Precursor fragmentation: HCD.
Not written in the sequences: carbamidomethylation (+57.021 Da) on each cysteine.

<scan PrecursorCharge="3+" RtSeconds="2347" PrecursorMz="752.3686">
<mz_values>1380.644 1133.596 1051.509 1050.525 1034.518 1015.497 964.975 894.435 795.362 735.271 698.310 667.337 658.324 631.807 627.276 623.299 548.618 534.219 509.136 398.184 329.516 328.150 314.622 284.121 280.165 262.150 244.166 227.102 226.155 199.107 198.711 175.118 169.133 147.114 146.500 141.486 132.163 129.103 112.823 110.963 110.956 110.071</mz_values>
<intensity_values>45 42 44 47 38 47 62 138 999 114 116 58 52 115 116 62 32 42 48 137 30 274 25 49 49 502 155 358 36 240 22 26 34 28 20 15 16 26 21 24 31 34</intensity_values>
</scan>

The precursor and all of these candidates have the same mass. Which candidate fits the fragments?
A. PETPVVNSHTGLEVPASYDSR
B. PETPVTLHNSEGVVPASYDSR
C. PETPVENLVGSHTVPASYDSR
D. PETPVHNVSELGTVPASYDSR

The answer is B, PETPVTLHNSEGVVPASYDSR.

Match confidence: 99%
Peak assignments: immonium H (110.071), y1+ (175.118), a2+ (199.107), b2+ (227.102), y2+ (262.150), b3+ (328.150), y7++ (398.184), int(PASYD) (534.219), b12-NH3++ (623.299), y5+ (627.276), b12++ (631.807), y6+ (698.310), y7+ (795.362), y8+ (894.435), y10+ (1050.525), y13+ (1380.644)